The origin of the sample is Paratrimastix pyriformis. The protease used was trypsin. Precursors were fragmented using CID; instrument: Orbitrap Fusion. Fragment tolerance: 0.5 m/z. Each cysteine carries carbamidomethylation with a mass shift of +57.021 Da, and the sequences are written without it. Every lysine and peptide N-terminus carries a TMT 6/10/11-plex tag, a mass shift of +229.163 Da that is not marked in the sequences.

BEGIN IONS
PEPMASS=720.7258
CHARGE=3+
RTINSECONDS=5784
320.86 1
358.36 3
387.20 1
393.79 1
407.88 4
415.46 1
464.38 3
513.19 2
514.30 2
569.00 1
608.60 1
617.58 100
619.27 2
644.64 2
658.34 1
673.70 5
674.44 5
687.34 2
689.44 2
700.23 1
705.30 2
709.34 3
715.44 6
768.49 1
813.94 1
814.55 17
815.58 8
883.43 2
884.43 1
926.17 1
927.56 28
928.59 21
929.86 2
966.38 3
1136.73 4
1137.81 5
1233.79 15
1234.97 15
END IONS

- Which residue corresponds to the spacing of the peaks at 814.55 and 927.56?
  The gap amounts to 113.01; the matching residue is leucine or isoleucine (L/I) at residue mass 113.08.

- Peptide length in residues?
  Residues: 20.

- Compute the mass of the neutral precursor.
  2159.156 Da, obtained as 3 × (m/z − 1.00728).

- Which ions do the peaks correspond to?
  m/z 617.58: y11²⁺
m/z 927.56: b9
m/z 928.59: b9 13C
m/z 814.55: b8
m/z 1233.79: y11
m/z 815.58: b8 13C
m/z 715.44: b7
m/z 407.88: b8²⁺
m/z 1136.73: y10
m/z 464.38: b9²⁺
m/z 358.36: b2
m/z 514.30: b4

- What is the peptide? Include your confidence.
  AGGVSGGVLPPGVDEHDVLR
Certainty: firm

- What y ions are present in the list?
  y10 and y11.

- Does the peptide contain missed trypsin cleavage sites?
  None present.

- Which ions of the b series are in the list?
  b2, b4, b7, b8 and b9.